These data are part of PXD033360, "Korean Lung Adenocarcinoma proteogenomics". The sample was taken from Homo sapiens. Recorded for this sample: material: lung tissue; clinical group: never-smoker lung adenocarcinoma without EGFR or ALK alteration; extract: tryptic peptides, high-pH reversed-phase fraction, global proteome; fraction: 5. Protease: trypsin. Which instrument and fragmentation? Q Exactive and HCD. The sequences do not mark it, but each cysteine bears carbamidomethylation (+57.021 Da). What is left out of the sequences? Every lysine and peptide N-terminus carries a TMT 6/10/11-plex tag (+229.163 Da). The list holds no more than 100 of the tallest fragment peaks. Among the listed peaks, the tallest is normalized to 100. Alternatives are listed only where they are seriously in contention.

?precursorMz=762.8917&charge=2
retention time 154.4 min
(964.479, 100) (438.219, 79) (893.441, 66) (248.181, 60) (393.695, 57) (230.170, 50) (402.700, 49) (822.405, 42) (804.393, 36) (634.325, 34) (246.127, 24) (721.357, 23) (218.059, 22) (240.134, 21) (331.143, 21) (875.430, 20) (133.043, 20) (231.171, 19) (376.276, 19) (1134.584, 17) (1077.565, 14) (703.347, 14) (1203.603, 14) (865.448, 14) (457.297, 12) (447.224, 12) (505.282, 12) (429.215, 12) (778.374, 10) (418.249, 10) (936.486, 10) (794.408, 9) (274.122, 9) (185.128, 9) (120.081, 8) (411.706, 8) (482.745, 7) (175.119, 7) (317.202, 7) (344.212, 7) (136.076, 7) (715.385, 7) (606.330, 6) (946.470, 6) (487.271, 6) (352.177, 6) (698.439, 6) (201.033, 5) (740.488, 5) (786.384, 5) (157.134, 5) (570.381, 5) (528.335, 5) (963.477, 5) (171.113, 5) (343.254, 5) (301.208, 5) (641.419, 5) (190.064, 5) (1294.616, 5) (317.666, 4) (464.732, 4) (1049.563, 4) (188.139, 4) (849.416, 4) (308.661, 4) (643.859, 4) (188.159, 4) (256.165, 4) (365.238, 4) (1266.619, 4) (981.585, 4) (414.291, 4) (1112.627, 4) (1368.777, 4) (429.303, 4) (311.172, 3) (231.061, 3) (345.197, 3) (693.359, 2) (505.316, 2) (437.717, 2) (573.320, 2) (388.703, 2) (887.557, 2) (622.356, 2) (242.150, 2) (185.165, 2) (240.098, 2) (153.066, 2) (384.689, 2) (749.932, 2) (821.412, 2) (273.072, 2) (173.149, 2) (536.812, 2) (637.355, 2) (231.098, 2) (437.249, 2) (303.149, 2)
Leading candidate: STSESTAALGCLV
Estimated confidence: almost certain
PTMs: only the fixed ones | Calculated mass: 1523.7704 Da | Mass error: -1.0 ppm | Bond coverage: 11 of 12 | Neutral mass: 1523.769 Da | Peptide ends: one end was not made by the enzyme
Assigned peaks:
- 231.171: y2
- 317.202: b1
- 418.249: b2
- 505.282: b3
- 634.325: b4
- 721.357: b5
- 822.405: b6
- 893.441: b7
- 964.479: b8
- 1077.565: b9
- 1134.584: b10
- 1294.616: b11
- 487.271: b3-H2O
- 703.347: b5-H2O
- 804.393: b6-H2O
- 875.430: b7-H2O
- 946.470: b8-H2O
- 606.330: a4
- 693.359: a5
- 794.408: a6
- 865.448: a7
- 936.486: a8
- 1049.563: a9
- 1266.619: a11
- 242.150: internal ALG
- 256.165: internal AAL
- 331.143: internal LGC
- 133.043: imm(C(cam))
- 230.170: whole tag